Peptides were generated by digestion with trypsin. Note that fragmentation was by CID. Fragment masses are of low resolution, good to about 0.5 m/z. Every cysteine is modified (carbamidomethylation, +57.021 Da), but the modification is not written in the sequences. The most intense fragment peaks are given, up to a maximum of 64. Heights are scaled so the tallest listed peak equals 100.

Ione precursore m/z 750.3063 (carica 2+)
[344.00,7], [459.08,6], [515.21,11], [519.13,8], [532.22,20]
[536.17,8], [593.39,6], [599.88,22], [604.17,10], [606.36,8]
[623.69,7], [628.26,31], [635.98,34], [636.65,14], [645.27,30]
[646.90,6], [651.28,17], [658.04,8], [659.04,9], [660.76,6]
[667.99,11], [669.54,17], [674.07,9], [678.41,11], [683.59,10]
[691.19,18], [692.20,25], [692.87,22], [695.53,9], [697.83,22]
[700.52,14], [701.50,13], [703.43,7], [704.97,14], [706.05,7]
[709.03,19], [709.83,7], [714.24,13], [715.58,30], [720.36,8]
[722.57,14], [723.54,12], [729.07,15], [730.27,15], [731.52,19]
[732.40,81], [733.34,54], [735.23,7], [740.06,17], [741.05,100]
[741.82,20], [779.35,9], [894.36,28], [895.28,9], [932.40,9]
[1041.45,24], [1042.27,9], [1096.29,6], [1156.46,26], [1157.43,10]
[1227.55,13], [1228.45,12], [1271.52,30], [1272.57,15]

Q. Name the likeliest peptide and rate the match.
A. SGQADFDQDMTER (0.99)

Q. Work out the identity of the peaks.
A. 741.05 -> precursor-H2O 2+, 894.36 -> y7, 1156.46 -> y9, 1041.45 -> y8, 651.28 -> y5, 1227.55 -> y10, 1228.45 -> y10 13C, 678.41 -> y11 2+, 1157.43 -> y9 13C, 895.28 -> y7 13C, 779.35 -> y6, 1042.27 -> y8 13C, 536.17 -> y4, 519.13 -> y4-NH3, 606.36 -> b6, 344.00 -> b4, 703.43 -> b7-H2O, 459.08 -> b5

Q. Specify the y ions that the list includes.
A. y4, y5, y6, y7, y8, y9, y10 and y11.

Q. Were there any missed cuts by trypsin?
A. No site was missed.

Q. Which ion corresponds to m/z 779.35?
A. m/z: 779.35 | Ion: y6 | Description: the last 6 residues (QDMTER), charge 1+